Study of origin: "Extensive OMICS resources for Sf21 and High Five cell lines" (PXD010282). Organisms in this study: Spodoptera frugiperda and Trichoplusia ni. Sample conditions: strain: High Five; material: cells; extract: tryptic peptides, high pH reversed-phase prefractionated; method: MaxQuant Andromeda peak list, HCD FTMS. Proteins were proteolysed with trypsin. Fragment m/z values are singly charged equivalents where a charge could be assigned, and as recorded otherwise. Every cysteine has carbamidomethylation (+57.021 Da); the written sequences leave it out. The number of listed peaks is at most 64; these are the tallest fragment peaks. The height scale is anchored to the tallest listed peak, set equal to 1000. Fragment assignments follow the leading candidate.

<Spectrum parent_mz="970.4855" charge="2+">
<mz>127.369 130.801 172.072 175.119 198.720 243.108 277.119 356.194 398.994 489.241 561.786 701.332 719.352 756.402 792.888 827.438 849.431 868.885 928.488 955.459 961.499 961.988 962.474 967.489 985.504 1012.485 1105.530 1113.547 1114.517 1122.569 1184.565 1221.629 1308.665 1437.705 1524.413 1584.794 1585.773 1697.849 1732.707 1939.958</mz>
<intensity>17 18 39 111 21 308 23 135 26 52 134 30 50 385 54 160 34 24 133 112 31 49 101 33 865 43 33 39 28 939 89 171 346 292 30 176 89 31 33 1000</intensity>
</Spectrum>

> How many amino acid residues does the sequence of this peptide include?
It contains 20 residues.

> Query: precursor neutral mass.
The expression (m/z − 1.00728) × 2 evaluates to 1938.956 Da.

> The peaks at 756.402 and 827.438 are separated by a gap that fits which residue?
Here the gap is 71.036, a match for alanine (A) with its residue mass of 71.037.

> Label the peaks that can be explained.
b2	172.07
y1	175.12
b3	243.11
internal FE	277.12
b4	356.19
y5	489.24
y12²⁺	561.79
b7-H2O	701.33
y15²⁺	719.35
y8	756.40
y16²⁺	792.89
y9	827.44
y17²⁺	849.43
y10	928.49
b9	955.46
precursor-NH3²⁺	961.99
y11-H2O	967.49
y11	985.50
b10	1012.49
y12-NH3	1105.53
b11	1113.55
y12	1122.57
b12	1184.57
y13	1221.63
y14	1308.67
y15	1437.71
y16	1584.79
y17	1697.85
precursor	1939.96

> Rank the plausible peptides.
NGALFESVHGTAPGIAGADR (very strong, 99%)

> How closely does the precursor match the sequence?
Calc. m/z 970.4847, error +0.9 ppm.

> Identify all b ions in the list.
b2, b3, b4, b9, b10, b11 and b12.

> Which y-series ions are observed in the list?
y1, y5, y8, y9, y10, y11, y12, y13, y14, y15, y16 and y17.